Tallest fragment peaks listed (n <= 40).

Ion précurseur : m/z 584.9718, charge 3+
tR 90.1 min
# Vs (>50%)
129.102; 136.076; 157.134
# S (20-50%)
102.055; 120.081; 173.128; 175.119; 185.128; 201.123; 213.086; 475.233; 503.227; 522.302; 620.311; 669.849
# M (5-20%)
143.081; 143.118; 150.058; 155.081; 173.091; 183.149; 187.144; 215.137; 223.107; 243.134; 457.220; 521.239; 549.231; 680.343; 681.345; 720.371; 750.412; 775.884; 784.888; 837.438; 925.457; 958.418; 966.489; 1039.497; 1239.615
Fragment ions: [(175.119, "y1"), (681.345, "y5"), (1039.497, "y8"), (1239.615, "y10"), (620.311, "y10^2+"), (669.849, "y11^2+"), (720.371, "y12^2+"), (784.888, "y13^2+"), (185.128, "b2"), (775.884, "y13-H2O^2+"), (157.134, "a2"), (102.055, "imm E"), (136.076, "imm Y")]
Best hit: ALETVSLDDKYTLER
Chance of being right: 0.99
Modifications: none
Molecular formula: C76H125N19O28
Precursor mass error: -0.3 ppm
Intensity explained: 43%
Cleavages seen: 7 of 14
Precursor neutral mass: 1751.894 Da

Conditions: Proteolytic enzyme: trypsin. Acquisition: HCD on Q Exactive HF.